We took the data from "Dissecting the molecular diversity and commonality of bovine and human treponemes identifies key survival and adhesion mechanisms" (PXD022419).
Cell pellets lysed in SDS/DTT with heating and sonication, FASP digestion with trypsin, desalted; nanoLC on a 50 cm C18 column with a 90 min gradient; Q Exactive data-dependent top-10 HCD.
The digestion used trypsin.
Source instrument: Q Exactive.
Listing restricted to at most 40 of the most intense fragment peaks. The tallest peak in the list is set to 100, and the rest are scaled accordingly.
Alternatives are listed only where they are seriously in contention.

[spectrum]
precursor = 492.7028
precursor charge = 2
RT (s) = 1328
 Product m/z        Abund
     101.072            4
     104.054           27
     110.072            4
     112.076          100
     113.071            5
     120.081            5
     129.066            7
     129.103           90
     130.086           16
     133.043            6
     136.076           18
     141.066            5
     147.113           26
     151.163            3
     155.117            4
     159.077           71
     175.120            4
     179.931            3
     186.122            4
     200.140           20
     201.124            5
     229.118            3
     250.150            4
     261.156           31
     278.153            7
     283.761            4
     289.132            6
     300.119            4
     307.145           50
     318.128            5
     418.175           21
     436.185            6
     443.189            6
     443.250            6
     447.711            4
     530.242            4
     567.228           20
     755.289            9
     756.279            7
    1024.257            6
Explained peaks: M immonium 104.05, y(1)-H2O 129.10, y(1)-NH3 130.09, C(cam) immonium 133.04, b(2)-H2O 141.07, y(1) 147.11, b(2) 159.08, y(2)-H2O 289.13, y(2) 307.15, b(5) 418.18, y(3) 436.19, y(4) 567.23, y(6) 755.29
Putative peptide: TGAGMMEC(+57.02)K, very strong
Mods: carbamidomethylation on C8
Formula: C37H65N11O14S3
Explained intensity: 56%
Cleavages seen: 6 of 8
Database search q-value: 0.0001
Precursor neutral mass: 983.391 Da
Stretches of unproven order: T1-G2, G4-M5